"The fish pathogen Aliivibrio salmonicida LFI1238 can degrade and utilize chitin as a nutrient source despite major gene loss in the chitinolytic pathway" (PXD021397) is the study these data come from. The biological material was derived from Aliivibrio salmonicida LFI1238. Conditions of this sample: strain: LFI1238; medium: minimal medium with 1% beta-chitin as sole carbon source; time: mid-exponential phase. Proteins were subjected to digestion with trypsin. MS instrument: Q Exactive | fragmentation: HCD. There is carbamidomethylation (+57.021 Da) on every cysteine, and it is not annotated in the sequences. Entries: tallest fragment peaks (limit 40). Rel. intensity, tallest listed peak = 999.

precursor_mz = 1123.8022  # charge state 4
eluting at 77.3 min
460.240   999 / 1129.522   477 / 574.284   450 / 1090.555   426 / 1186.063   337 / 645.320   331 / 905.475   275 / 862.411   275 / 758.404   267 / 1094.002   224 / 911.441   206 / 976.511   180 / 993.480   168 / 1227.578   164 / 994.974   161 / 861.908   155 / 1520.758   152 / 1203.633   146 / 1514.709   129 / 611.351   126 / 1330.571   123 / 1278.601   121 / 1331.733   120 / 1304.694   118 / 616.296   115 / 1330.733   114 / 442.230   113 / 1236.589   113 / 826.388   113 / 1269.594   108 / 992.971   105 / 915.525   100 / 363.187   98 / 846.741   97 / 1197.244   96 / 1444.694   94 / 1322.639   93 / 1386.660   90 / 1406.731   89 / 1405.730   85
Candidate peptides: no confident match